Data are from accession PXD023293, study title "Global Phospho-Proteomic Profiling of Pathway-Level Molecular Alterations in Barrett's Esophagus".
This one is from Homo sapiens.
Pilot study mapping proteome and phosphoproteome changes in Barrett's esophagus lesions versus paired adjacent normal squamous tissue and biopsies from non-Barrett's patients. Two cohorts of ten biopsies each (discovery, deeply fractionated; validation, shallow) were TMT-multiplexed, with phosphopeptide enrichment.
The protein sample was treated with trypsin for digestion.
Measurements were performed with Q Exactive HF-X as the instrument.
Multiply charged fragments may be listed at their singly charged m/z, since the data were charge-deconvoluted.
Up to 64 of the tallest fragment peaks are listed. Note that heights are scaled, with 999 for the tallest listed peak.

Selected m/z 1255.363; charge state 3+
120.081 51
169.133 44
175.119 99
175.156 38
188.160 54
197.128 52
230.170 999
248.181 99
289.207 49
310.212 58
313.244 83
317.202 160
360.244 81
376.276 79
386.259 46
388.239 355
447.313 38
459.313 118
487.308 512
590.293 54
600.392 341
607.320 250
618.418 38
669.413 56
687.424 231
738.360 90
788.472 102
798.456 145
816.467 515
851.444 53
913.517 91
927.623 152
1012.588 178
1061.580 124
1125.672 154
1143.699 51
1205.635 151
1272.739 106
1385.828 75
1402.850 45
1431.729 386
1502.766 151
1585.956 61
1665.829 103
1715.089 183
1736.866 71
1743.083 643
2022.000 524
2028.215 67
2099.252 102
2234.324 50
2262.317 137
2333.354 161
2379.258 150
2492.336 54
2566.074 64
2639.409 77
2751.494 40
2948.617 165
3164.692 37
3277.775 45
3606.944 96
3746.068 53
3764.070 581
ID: [TMT6plex]-SAVLSEPVLFLK[TMT6plex]PSTAYAPEGSPILMPAYTR [0.99]
Molecular formula: C169[13C]8H281N37[15N]2O48S
Share of listed intensity explained: 92%
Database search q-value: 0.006
Protein match: Oxaloacetate tautomerase FAHD1, mitochondrial (FAHD1, Q6P587)
Residues whose order the peaks leave open: P13-T15, P19-E20, G21-S22, P23-I24, P27-T30
Fragment annotation:
| m/z | ion |
|---|---|
| 175.119 | y1 |
| 607.320 | y5 |
| 738.360 | y6 |
| 851.444 | y7 |
| 1061.580 | y9 |
| 1205.635 | y11 |
| 1431.729 | y13 |
| 1502.766 | y14 |
| 1665.829 | y15 |
| 1736.866 | y16 |
| 2022.000 | y19 |
| 2379.258 | y20 |
| 2492.336 | y21 |
| 2639.409 | y22 |
| 2948.617 | y25 |
| 3164.692 | y27 |
| 3277.775 | y28 |
| 317.202 | b1 |
| 388.239 | b2 |
| 487.308 | b3 |
| 600.392 | b4 |
| 687.424 | b5 |
| 816.467 | b6 |
| 913.517 | b7 |
| 1012.588 | b8 |
| 1125.672 | b9 |
| 1272.739 | b10 |
| 1385.828 | b11 |
| 1743.083 | b12 |
| 2028.215 | b15 |
| 2099.252 | b16 |
| 2262.317 | b17 |
| 2333.354 | b18 |
| 590.293 | y5-17 |
| 669.413 | b5-18 |
| 798.456 | b6-18 |
| 289.207 | a1 |
| 360.244 | a2 |
| 459.313 | a3 |
| 788.472 | a6 |
| 1715.089 | a12 |
| 2234.324 | a17 |
| 3764.070 | p |
| 169.133 | int(PV-28) |
| 197.128 | int(PV) |
| 310.212 | int(PVL) |
| 618.418 | int(FLK[TMT6plex]) |
| 927.623 | int(PVLFLK[TMT6plex]) |
| 120.081 | immonium F |
| 230.170 | whole tag |